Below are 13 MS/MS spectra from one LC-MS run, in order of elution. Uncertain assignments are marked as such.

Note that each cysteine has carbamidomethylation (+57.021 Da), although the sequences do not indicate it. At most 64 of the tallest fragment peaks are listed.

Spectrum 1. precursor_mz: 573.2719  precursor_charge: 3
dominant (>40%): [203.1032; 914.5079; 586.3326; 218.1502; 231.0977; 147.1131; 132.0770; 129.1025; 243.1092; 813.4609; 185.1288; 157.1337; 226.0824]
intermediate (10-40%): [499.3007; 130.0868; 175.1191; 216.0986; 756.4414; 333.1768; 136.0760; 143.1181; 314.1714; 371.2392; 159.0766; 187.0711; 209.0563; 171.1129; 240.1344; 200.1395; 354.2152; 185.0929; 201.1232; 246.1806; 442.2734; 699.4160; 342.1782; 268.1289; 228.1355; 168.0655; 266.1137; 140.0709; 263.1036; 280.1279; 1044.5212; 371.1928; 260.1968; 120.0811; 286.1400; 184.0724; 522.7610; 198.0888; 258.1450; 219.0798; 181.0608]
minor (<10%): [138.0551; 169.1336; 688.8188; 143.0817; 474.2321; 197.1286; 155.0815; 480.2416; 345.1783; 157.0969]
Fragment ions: y1 +K 147.1131 | y2 +A 218.1502 | y3 +D 333.1768 | y4 +F 480.2416 | y8^2 474.2321 | y9 +P 1044.5212 | y9^2 522.7610 | y12^2 +AM[+15.9949]N 688.8188 | b2 +NQ 243.1092 | b3 +V 342.1782 | y1-H2O 129.1025 | y1-NH3 130.0868 | y2-H2O 200.1395 | y2-NH3 201.1232 | b2-NH3 226.0824 | imm(F) 120.0811
Interpretation: NQVAM[+15.9949]NPH[+15.9949]NTVFDAK - toss-up; alternatively NQVAM[+15.9949]NP[+15.9949]HNTVFDAK - long shot
These differ only in where the modification sits.

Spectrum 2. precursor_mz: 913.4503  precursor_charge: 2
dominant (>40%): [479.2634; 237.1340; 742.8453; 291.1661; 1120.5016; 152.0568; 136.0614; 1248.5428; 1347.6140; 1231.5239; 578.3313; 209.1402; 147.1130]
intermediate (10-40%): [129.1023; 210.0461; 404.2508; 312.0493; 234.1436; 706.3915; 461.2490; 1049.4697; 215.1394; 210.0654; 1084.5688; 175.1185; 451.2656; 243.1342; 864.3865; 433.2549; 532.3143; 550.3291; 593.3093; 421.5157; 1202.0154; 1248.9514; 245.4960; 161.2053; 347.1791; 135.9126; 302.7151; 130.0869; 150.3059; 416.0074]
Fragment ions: y1 +K 147.1130 | y2 +S 234.1436 | y3 +G 291.1661 | y4 +I 404.2508 | y5 +Q 532.3143 | y8 +CGN[+0.9840] 864.3865 | y10 +GQ 1049.4697 | y11 +A 1120.5016 | y12 +Q 1248.5428 | y13 +V 1347.6140 | y14^2 +H 742.8453 | b2 +EI 243.1342 | b4 +VH 479.2634 | b5 +V 578.3313 | b6 +Q 706.3915 | y1-H2O 129.1023 | y1-NH3 130.0869 | y12-NH3 1231.5239 | b4-H2O 461.2490 | a2 215.1394 | a4 451.2656 | VH-CO internal 209.1402 | VH internal 237.1340
Interpretation: EIVHVQAGQCGN[+0.9840]QIGSK - very likely; alternatively EIVHVQAGQCGNQ[+0.9840]IGSK - long shot
These differ only in where the modification sits.
Formula: C75H124N24O27S
Precursor mass error: +3.9 ppm
Cleavages seen: 12 of 16
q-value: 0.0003

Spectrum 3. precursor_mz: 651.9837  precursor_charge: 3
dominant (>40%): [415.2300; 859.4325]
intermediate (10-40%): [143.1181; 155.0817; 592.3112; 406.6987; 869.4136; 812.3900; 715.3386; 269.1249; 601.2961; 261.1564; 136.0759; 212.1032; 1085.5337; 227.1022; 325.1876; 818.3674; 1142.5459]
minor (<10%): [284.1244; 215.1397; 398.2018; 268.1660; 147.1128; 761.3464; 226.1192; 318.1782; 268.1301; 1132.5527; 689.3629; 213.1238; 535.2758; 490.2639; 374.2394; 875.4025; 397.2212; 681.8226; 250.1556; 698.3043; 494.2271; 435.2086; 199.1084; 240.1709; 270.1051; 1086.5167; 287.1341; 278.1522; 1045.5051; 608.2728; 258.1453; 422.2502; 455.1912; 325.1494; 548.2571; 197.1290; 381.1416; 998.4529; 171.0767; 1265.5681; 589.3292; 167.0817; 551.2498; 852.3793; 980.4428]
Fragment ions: y1 +K 147.1128 | y2 +N 261.1564 | y3 +G 318.1782 | y4 +P 415.2300 | y6 +GE 601.2961 | y7 +N 715.3386 | y8 +P 812.3900 | y8^2 406.6987 | y9 +G 869.4136 | y9^2 435.2086 | y10 +E 998.4529 | y11^2 +P 548.2571 | y13 +P[+15.9949]G 1265.5681 | y14^2 +P 681.8226 | b2 +GP 155.0817 | b3 +L 268.1660 | b4 +G 325.1876 | b7 +PP[+15.9949]G 592.3112 | b8 +P 689.3629 | b10 +P[+15.9949]G 859.4325 | b12 +PE 1085.5337 | b13 +G 1142.5459 | y4-H2O 397.2212 | y4-NH3 398.2018 | y7-NH3 698.3043 | y9-NH3 852.3793 | y10-H2O 980.4428 | b3-H2O 250.1556 | a3 240.1709 | P[+15.9949]G internal 171.0767 | PE-CO internal 199.1084 | PN internal 212.1032 | PE internal 227.1022 | GPP[+15.9949] internal 268.1301 | GPN internal 269.1249 | GPE internal 284.1244 | GPP[+15.9949]G internal 325.1494 | PP[+15.9949]GPE internal 494.2271 | PP[+15.9949]GPEG internal 551.2498
Interpretation: GPLGPP[+15.9949]GPP[+15.9949]GPEGPNGEPGNK - likely

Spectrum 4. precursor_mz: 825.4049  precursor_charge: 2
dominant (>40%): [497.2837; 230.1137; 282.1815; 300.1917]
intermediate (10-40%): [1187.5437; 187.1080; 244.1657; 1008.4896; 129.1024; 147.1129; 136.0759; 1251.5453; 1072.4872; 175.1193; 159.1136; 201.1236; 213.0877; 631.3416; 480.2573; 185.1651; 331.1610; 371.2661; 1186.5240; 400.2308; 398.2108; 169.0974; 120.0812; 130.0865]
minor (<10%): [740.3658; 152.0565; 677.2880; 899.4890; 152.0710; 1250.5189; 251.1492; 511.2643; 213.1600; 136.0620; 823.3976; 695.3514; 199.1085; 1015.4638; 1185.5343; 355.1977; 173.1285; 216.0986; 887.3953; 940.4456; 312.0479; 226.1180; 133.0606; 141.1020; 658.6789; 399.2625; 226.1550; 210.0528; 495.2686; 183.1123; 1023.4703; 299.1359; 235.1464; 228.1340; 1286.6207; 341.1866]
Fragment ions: no assignments
Interpretation: no confident match

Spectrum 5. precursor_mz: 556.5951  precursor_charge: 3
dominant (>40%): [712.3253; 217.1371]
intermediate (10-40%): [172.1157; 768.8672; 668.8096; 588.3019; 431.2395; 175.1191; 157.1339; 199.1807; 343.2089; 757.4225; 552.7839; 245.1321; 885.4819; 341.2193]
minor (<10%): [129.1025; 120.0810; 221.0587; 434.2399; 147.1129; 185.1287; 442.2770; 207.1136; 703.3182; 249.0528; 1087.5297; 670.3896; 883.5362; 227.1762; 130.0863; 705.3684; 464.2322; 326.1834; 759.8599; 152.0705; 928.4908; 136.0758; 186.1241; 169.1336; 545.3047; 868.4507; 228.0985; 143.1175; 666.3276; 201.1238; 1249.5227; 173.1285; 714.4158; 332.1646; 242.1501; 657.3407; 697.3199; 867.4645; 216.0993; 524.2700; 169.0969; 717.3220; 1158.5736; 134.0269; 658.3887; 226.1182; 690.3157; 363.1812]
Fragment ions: no assignments
Interpretation: no confident match

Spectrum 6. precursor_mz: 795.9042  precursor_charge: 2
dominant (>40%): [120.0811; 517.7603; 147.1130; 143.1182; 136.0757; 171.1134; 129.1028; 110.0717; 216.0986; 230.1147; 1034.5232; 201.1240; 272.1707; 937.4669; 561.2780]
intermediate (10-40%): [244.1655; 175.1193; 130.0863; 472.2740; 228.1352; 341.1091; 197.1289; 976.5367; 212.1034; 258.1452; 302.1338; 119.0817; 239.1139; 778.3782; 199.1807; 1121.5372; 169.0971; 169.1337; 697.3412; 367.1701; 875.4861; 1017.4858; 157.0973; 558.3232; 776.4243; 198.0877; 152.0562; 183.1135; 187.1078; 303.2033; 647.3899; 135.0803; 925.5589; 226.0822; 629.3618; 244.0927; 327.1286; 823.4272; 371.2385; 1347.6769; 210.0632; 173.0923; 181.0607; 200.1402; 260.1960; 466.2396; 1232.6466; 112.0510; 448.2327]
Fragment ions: y1 +R 175.1193 | y2 +P 272.1707 | y3 +V 371.2385 | y5 +LY 647.3899 | y6 +E 776.4243 | y7 +V 875.4861 | y8 +T 976.5367 | y11 +AGQ 1232.6466 | y12 +D 1347.6769 | b2-NH3 226.0822 | b3-NH3 341.1091 | imm(Y) 136.0757
Interpretation: QNDAGQTVELYVPR selected as M+1 - near certain
Formula: C68H108N20O24
Cleavages seen: 9 of 13
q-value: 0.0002
From protein: Small ribosomal subunit protein eS21 (rps-21, P49197)

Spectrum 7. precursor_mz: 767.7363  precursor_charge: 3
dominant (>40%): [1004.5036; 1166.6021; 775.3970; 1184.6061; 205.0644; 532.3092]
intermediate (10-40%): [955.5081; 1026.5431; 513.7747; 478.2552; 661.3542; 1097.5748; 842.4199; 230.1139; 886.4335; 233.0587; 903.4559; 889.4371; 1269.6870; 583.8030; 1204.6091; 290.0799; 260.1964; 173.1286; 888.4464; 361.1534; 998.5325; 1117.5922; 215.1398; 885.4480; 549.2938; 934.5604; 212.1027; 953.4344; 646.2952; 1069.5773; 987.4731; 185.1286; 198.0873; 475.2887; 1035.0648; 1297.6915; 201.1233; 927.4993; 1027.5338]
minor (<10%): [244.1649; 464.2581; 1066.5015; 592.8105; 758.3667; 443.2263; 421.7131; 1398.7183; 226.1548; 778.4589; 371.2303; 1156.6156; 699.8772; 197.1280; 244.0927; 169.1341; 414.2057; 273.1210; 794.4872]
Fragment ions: no assignments
Interpretation: unidentified

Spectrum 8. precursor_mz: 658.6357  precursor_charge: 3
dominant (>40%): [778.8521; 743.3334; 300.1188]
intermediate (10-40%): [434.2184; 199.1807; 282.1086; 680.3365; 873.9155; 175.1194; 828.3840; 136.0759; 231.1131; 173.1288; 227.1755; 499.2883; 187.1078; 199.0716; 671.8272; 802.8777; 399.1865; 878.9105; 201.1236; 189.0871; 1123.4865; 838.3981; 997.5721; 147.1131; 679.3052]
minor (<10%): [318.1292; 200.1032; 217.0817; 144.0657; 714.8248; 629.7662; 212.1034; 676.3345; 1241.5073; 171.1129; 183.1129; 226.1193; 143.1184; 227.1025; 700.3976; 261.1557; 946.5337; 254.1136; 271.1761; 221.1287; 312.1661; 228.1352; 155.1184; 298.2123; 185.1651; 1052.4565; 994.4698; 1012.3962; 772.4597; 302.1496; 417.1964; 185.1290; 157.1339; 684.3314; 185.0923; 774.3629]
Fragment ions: y1 +R 175.1194 | y4 +MGA 434.2184 | y10^2 629.7662 | y11^2 +V 679.3052 | y12^2 +A 714.8248 | y13^2 +G 743.3334 | y14^2 +A 778.8521 | y15^2 +V 828.3840 | y16^2 +T 878.9105 | b2 +DT 217.0817 | b3 +T 318.1292 | b4 +V 417.1964 | y10-NH3 1241.5073 | b2-H2O 199.0716 | b3-H2O 300.1188 | b4-H2O 399.1865 | a2 189.0871 | VA-CO internal 143.1184 | VA internal 171.1129 | TV-CO internal 173.1288 | TV-H2O internal 183.1129 | AGA internal 200.1032 | TV internal 201.1236 | VAG internal 228.1352 | imm(Y) 136.0759
Interpretation: DTTVAGAVTQ[+0.9840]CYRDMGAR selected as M+1 - likely

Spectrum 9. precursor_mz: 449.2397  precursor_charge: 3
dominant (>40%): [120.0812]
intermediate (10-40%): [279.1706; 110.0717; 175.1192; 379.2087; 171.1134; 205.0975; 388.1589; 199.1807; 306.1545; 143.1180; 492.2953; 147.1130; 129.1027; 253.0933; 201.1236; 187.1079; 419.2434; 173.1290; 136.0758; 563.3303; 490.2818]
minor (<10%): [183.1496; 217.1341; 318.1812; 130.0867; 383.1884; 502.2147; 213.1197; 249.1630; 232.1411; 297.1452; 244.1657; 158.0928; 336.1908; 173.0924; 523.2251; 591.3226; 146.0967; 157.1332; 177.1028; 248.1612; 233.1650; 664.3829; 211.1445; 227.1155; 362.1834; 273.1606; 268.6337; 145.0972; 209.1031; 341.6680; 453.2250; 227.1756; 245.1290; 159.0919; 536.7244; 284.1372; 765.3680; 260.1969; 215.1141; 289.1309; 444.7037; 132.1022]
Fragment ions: y1 +R 175.1192 | y2 +G 232.1411 | y3 +F 379.2087 | y4 +I 492.2953 | y5 +A 563.3303 | y6 +T 664.3829 | b2 +[+26.0157]-FA 245.1290 | b4 +AH 453.2250 | b4^2 227.1155 | b6^2 +TG 306.1545 | b7^2 +A 341.6680 | y1-NH3 158.0928 | y2-NH3 215.1141 | y3-NH3 362.1834 | b5-H2O^2 268.6337 | b6-H2O^2 297.1452 | b8-H2O 765.3680 | b8-H2O^2 383.1884 | a1 146.0967 | a2 217.1341 | AT-CO internal 145.0972 | AT internal 173.0924 | FG-CO internal 177.1028 | FG internal 205.0975 | AH internal 209.1031 | IFG internal 318.1812 | imm(H) 110.0717 | imm(F) 120.0812
Interpretation: [+26.0157]-FAAHTGATAIFGR - very likely
Precursor mass error: +2.5 ppm
Cleavages seen: 9 of 12
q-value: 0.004
From protein: Small ribosomal subunit protein uS2 (rps-0, P46769)

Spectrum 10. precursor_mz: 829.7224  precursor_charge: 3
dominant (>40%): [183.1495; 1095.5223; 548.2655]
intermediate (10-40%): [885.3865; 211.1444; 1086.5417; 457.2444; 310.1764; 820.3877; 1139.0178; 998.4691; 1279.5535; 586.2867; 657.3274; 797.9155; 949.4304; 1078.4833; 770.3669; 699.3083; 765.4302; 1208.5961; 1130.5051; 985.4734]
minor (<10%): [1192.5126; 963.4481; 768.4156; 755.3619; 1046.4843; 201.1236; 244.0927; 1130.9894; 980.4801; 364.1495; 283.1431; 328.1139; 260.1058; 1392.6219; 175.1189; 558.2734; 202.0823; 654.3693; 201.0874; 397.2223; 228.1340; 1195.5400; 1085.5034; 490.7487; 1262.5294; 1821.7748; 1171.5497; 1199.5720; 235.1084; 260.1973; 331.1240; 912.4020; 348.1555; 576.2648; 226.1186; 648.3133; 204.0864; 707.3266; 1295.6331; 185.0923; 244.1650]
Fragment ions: y2 +YK 310.1764 | y3 +F 457.2444 | y4 +E 586.2867 | y5 +A 657.3274 | y6 +Y 820.3877 | y7 +E 949.4304 | y8 +E 1078.4833 | y9 +N 1192.5126 | y10 +S 1279.5535 | y11 +I 1392.6219 | y18^2 1139.0178 | y19^2 +I 1195.5400 | b2 +PI 211.1444 | b3 +W 397.2223 | b5 +TR 654.3693 | b6 +N 768.4156 | b8 +PD 980.4801 | b8^2 490.7487 | b9 +D 1095.5223 | b9^2 548.2655 | b10 +I 1208.5961 | b11 +S 1295.6331 | b11^2 648.3133 | y10-NH3 1262.5294 | y18-NH3^2 1130.5051 | a2 183.1495 | AE internal 201.0874 | IS internal 201.1236 | SN internal 202.0823 | YA internal 235.1084 | NE internal 244.0927 | PDD internal 328.1139 | SNE internal 331.1240 | AEF internal 348.1555 | EYA internal 364.1495
Interpretation: PIWTRNPDDISNEEYAEFYK - near certain
Formula: C113H159N27O37
Precursor mass error: +2.6 ppm
Cleavages seen: 16 of 19
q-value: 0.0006
From protein: Heat shock protein 90 (hsp-90, Q18688)

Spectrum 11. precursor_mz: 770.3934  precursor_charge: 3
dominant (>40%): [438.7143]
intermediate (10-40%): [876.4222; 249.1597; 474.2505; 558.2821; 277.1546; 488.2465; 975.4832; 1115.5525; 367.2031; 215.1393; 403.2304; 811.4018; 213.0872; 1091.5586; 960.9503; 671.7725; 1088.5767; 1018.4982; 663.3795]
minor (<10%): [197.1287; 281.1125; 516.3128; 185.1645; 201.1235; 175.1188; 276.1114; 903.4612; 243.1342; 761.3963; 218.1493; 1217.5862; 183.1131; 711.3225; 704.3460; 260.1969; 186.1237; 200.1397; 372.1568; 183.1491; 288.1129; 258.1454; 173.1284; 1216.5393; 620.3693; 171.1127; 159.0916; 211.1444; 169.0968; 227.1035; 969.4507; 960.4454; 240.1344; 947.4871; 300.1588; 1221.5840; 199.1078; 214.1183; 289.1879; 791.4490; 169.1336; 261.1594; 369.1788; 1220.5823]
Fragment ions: y1 +R 175.1188 | y5 761.3963 | y6 +D 876.4222 | y6^2 438.7143 | b2-NH3 213.0872
Interpretation: QTGFVLEGKEIMPDLYFYR selected as M+3 - long shot

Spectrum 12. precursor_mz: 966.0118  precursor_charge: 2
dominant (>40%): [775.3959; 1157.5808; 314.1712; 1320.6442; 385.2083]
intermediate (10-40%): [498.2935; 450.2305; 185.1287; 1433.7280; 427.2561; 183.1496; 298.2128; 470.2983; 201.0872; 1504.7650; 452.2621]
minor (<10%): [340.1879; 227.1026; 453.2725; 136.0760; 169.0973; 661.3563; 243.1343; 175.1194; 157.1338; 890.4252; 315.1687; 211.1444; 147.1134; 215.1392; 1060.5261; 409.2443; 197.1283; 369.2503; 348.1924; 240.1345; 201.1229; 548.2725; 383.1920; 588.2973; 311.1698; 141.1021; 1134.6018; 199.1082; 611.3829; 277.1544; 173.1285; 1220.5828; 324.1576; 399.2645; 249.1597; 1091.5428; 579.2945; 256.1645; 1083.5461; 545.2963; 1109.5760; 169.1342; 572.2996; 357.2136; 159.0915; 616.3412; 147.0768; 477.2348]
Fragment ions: y1 +R 175.1194 | y4 +STS 450.2305 | y7 +PLD 775.3959 | y8 +D 890.4252 | y10 +AV 1060.5261 | y11 +P 1157.5808 | y11^2 579.2945 | y12 +Y 1320.6442 | y13 +I 1433.7280 | y14 +A 1504.7650 | b2 +IA 185.1287 | b3 +E 314.1712 | b4 +L 427.2561 | b5 +A 498.2935 | b6 +I 611.3829 | b4-H2O 409.2443 | a2 157.1338 | a5 470.2983 | PA-CO internal 141.1021 | PA internal 169.0973 | PL-CO internal 183.1496 | AE internal 201.0872 | PL internal 211.1444 | EL-CO internal 215.1392 | EL internal 243.1343 | IY-CO internal 249.1597 | IY internal 277.1544 | LAI internal 298.2128 | AIY internal 348.1924 | PAVD internal 383.1920 | AELA internal 385.2083 | imm(Y) 136.0760
Interpretation: IAELAIYPAVDPLDSTSR - near certain
Formula: C86H139N21O29
Precursor mass error: +2.2 ppm
Cleavages seen: 11 of 17
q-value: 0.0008
From protein: ATP synthase subunit beta, mitochondrial (atp-2, P46561)

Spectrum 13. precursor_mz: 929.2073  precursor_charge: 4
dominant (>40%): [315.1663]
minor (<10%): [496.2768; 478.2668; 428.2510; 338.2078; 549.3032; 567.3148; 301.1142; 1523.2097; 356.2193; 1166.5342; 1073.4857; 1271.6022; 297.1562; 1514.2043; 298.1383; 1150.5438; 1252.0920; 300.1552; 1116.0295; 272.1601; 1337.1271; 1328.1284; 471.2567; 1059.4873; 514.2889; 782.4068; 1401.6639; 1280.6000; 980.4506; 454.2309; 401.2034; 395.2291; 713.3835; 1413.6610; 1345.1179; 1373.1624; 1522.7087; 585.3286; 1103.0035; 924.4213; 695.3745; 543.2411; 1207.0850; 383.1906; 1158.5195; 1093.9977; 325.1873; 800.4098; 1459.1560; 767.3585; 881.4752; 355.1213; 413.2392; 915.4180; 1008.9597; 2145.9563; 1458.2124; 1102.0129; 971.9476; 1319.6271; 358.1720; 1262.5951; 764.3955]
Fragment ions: y3 +PAQ 315.1663 | y4 +I 428.2510 | b3 +EIL 356.2193 | b4 +G 413.2392 | b5 +T 514.2889 | b6 +A 585.3286 | b7 +Q 713.3835 | b8 +S 800.4098 | b20^2 1059.4873 | b21^2 +I 1116.0295 | b24^2 +IES 1280.6000 | b25^2 +I 1337.1271 | b28^2 +ANG 1458.2124 | b29^2 +E 1522.7087 | y3-H2O 297.1562 | y3-NH3 298.1383 | b3-H2O 338.2078 | b4-H2O 395.2291 | b5-H2O 496.2768 | b6-H2O 567.3148 | b7-H2O 695.3745 | b8-H2O 782.4068 | b9-H2O 881.4752 | b18-H2O^2 924.4213 | b24-H2O^2 1271.6022 | b25-H2O^2 1328.1284 | b29-NH3^2 1514.2043 | LGT internal 272.1601 | GEI internal 300.1552 | NGE internal 301.1142 | GTAQ internal 358.1720 | ESIA internal 401.2034 | b29^2 13C 1523.2097
Interpretation: EILGTAQSVGCTIDGQ[+0.9840]HPHDIIESIANGEIEIPAQ - likely; alternatively EILGTAQSVGCTIDGQHPHDIIESIAN[+0.9840]GEIEIPAQ - long shot
These differ only in where the modification sits.

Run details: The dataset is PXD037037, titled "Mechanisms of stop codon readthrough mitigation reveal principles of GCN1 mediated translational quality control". Species in the dataset: Caenorhabditis elegans and Homo sapiens. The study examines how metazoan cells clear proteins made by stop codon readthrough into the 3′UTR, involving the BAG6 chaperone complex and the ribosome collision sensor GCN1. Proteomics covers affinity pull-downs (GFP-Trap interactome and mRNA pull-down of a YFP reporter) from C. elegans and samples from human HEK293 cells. Digestion protease: trypsin. Data were collected with HCD fragmentation on Q Exactive HF.